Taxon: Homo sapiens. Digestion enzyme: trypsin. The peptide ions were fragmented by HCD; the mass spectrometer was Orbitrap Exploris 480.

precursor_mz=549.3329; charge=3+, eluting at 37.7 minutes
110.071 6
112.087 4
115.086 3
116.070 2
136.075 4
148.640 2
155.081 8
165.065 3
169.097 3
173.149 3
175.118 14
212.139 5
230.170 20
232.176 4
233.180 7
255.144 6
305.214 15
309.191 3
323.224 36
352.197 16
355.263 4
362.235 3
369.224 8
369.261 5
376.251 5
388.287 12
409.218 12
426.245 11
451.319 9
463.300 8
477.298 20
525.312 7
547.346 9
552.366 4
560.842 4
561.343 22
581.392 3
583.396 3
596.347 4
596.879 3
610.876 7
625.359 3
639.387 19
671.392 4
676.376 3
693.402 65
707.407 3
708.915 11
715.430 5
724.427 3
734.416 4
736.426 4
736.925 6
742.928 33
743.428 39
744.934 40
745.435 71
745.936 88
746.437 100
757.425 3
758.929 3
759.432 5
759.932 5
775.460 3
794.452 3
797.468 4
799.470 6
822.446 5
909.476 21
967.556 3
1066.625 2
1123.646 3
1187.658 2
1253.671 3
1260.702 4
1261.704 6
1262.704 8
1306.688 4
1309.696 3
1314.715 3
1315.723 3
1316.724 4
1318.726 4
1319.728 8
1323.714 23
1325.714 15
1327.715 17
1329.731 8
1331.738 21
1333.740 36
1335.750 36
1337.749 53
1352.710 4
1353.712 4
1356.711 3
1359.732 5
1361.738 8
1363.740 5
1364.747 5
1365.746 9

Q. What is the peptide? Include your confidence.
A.
- (+304.21)-K(+304.21)SEPAVGPPR 99%

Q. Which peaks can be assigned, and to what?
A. y1 +R (175.118), y3 +PP (369.224), y4 +G (426.245), y5 +V (525.312), y6 +A (596.347), y7 +P (693.402), y8 +E (822.446), y9 +S (909.476), b1(2+) +(+304.21)-K(+304.21) (369.261), b3(2+) +SE (477.298), b5(2+) +PA (561.343), b6(2+) +V (610.876), b7(2+) +G (639.387), y2-NH3 (255.144), y3-NH3 (352.197), y4-NH3 (409.218), y7-NH3 (676.376), imm. R-NH3 (112.087), intact tag (305.214)

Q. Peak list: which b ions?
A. b1, b3, b5, b6 and b7.

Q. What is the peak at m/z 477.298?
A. The peak at m/z 477.298 is assigned to b3(2+), which represents the first 3 residues (KSE), charge 2+.